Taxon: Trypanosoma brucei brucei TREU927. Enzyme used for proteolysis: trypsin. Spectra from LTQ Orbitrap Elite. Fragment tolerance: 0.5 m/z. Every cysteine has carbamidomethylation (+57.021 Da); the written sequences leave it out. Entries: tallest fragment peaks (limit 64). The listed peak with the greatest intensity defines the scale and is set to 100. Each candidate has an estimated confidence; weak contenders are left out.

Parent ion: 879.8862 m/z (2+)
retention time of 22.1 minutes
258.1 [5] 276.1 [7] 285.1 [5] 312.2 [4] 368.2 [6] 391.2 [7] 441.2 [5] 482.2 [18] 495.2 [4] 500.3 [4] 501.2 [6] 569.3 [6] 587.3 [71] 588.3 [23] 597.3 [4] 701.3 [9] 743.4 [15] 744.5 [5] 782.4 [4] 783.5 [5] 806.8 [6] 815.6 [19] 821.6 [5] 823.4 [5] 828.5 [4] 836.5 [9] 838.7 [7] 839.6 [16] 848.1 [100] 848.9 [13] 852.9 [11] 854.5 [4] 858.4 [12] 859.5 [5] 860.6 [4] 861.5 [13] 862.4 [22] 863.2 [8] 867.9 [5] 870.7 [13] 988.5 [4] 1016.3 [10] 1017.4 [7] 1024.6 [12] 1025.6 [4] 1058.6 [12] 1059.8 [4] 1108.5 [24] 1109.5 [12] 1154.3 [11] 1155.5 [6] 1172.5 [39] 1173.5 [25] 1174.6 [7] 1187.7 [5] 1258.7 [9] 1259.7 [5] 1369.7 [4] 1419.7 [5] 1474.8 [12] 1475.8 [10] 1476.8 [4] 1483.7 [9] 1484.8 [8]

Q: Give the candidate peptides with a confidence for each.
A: HM(+15.99)TDAEWEGVPVDEK (prob. 0.99)

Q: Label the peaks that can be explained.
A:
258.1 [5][y2-H2O] 276.1 [7][y2] 285.1 [5][b2] 312.2 [4][unknown] 368.2 [6][b3-H2O] 391.2 [7][y3] 441.2 [5][unknown] 482.2 [18][unknown] 495.2 [4][unknown] 500.3 [4][unknown] 501.2 [6][b4] 569.3 [6][y5-H2O] 587.3 [71][y5] 588.3 [23][y5 M+1] 597.3 [4][unknown] 701.3 [9][b6] 743.4 [15][y7] 744.5 [5][y7 M+1] 782.4 [4][unknown] 783.5 [5][unknown] 806.8 [6][b14++] 815.6 [19][unknown] 821.6 [5][unknown] 823.4 [5][unknown] 828.5 [4][unknown] 836.5 [9][unknown] 838.7 [7][unknown] 839.6 [16][unknown] 848.1 [100][unknown] 848.9 [13][unknown] 852.9 [11][unknown] 854.5 [4][y8-H2O] 858.4 [12][unknown] 859.5 [5][unknown] 860.6 [4][unknown] 861.5 [13][unknown] 862.4 [22][unknown] 863.2 [8][unknown] 867.9 [5][unknown] 870.7 [13][precursor-H2O++] 988.5 [4][a8] 1016.3 [10][b8] 1017.4 [7][b8 M+1] 1024.6 [12][unknown] 1025.6 [4][unknown] 1058.6 [12][y9] 1059.8 [4][unknown] 1108.5 [24][unknown] 1109.5 [12][unknown] 1154.3 [11][unknown] 1155.5 [6][unknown] 1172.5 [39][b10] 1173.5 [25][b10 M+1] 1174.6 [7][unknown] 1187.7 [5][y10] 1258.7 [9][y11] 1259.7 [5][y11 M+1] 1369.7 [4][unknown] 1419.7 [5][unknown] 1474.8 [12][y13] 1475.8 [10][y13 M+1] 1476.8 [4][unknown] 1483.7 [9][b13] 1484.8 [8][b13 M+1]